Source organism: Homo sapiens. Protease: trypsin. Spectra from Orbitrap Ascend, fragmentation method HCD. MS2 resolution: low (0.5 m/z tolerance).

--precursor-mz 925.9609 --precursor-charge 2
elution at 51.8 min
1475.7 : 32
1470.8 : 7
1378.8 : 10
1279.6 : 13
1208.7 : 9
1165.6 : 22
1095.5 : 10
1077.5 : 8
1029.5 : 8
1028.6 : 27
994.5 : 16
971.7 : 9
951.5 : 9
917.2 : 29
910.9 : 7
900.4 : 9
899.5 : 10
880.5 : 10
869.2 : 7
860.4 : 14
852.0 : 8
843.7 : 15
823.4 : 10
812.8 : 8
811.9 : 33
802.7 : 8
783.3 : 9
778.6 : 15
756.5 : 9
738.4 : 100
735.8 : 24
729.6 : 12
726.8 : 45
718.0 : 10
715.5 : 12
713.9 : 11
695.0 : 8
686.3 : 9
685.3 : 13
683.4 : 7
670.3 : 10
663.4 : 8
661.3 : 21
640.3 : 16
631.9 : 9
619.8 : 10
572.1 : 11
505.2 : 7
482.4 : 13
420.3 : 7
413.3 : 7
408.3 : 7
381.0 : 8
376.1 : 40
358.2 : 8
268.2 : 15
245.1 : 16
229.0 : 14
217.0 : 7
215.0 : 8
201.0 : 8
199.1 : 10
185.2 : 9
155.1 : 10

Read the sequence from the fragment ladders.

Precursor (2+) at m/z 925.9609: neutral mass 1849.907 Da.

y ladder from the C-terminus, baseline water + proton = 19.018:
y ion 155.1: +136.1 = a gap, left open
y ion 268.2: +113.1 = L/I
y ion 482.4: +214.2 = a gap that may be D + V, or L/I + T (this step gives no order)
y ion 971.7: +489.3 = a gap, left open
y ion 1028.6: +56.9 = G
y ion 1165.6: +137.0 = H
y ion 1279.6: +114.0 = N
y ion 1378.8: +99.2 = V
y ion 1475.7: +96.9 = P
Whole peptide (MH+) minus the last y ion: 375.2 = a gap, left open

b-ion ladder, read starting at the N-terminus, from a single proton (1.007):
b2 229.0: +228.0 = a gap that may be D + L/I, or E + V, or M + P, or N + N (this step gives no order)
b3 376.1: +147.1 = F
b5 572.1: +196.0 = a gap that may be P + V (this step gives no order)
b7 823.4: +251.3 = a gap that may be H + N (this step gives no order)
b8 880.5: +57.1 = G
b9 951.5: +71.0 = A
b ion 1470.8: +519.3 = a gap, left open
Last b ion to MH+ minus water: 362.1 = a gap, left open

Across the two ladders, b 951.5 to the complement of y 482.4: 418.0 = a gap, left open
Across the two ladders, b 1470.8 to the complement of y 482.4: 101.3 = T
Across the two ladders, b 1470.8 to the complement of y 268.2: 112.9 = L/I

These singly charged ions give only part of the sequence: [228.0]FPVNHGA[418.0]TLL[136.1]. L stands for leucine or isoleucine, which have the same mass.

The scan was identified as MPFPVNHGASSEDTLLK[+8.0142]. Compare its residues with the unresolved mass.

228.0 = MP (calculated 228.093)
418.0 = SSED (calculated 418.134)
136.1 = K[+8.0142] (calculated 136.109)
Its calculated mass is 1849.912 Da, and the precursor gives 1849.907.

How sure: 0.99
Interpreted peaks: 155.1: y1, 201.0: a2, 229.0: b2, 268.2: y2, 358.2: b3-H2O, 376.1: b3, 482.4: y4, 572.1: b5, 640.3: y12^2, 685.3: b13^2, 726.8: b14-H2O^2 or y6, 735.8: b14^2, 738.4: y14^2, 802.7: y15-H2O^2, 811.9: y15^2, 823.4: b7, 860.4: y16^2, 880.5: b8, 917.2: prec-H2O^2, 951.5: b9, 971.7: y9, 1028.6: y10, 1029.5: y10 iso1, 1165.6: y11, 1279.6: y12, 1378.8: y13, 1470.8: b14, 1475.7: y14